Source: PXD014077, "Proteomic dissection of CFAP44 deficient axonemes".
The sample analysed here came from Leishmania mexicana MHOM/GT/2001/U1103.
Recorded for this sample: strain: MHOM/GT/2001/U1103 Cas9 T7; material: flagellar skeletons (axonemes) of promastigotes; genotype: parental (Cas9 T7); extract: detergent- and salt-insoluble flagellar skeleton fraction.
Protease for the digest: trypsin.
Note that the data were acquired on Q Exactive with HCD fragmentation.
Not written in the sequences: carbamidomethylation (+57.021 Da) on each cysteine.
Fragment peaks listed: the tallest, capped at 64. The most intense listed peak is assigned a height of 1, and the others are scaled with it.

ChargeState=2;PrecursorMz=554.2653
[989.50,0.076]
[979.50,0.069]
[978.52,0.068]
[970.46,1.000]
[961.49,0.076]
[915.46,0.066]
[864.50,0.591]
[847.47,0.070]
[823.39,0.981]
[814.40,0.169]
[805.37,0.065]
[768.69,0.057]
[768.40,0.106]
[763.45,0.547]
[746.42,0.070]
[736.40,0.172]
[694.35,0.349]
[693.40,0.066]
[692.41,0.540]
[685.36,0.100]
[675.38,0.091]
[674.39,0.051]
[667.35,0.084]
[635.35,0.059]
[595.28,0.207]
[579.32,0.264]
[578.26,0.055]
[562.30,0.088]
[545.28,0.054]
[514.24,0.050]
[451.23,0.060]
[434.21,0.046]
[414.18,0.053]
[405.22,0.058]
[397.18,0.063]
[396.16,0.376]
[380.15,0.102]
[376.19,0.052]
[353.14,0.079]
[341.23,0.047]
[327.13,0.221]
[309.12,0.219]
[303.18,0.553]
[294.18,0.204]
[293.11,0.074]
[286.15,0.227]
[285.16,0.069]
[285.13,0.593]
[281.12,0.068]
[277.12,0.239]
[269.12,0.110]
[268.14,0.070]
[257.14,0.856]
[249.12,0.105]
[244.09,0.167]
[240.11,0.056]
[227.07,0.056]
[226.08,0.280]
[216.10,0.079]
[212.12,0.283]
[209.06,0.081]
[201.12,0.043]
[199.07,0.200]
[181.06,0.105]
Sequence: HFEVYEQR [0.99]
Formula: C50H70N14O15 | Explained intensity: 47% | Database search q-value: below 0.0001
What each peak is:
[989.50,0.076] "none"
[979.50,0.069] "none"
[978.52,0.068] "none"
[970.46,1.000] "y7"
[961.49,0.076] "none"
[915.46,0.066] "none"
[864.50,0.591] "none"
[847.47,0.070] "none"
[823.39,0.981] "y6"
[814.40,0.169] "none"
[805.37,0.065] "none"
[768.69,0.057] "none"
[768.40,0.106] "none"
[763.45,0.547] "none"
[746.42,0.070] "none"
[736.40,0.172] "none"
[694.35,0.349] "y5"
[693.40,0.066] "none"
[692.41,0.540] "none"
[685.36,0.100] "none"
[675.38,0.091] "none"
[674.39,0.051] "none"
[667.35,0.084] "none"
[635.35,0.059] "none"
[595.28,0.207] "y4"
[579.32,0.264] "none"
[578.26,0.055] "y4-NH3"
[562.30,0.088] "none"
[545.28,0.054] "none"
[514.24,0.050] "none"
[451.23,0.060] "none"
[434.21,0.046] "none"
[414.18,0.053] "b3"
[405.22,0.058] "none"
[397.18,0.063] "none"
[396.16,0.376] "b3-H2O"
[380.15,0.102] "none"
[376.19,0.052] "int FEV"
[353.14,0.079] "none"
[341.23,0.047] "none"
[327.13,0.221] "none"
[309.12,0.219] "none"
[303.18,0.553] "y2"
[294.18,0.204] "none"
[293.11,0.074] "int YE"
[286.15,0.227] "y2-NH3"
[285.16,0.069] "none"
[285.13,0.593] "b2"
[281.12,0.068] "none"
[277.12,0.239] "int FE"
[269.12,0.110] "none"
[268.14,0.070] "none"
[257.14,0.856] "a2"
[249.12,0.105] "int FE-CO"
[244.09,0.167] "none"
[240.11,0.056] "none"
[227.07,0.056] "none"
[226.08,0.280] "none"
[216.10,0.079] "none"
[212.12,0.283] "none"
[209.06,0.081] "none"
[201.12,0.043] "none"
[199.07,0.200] "none"
[181.06,0.105] "none"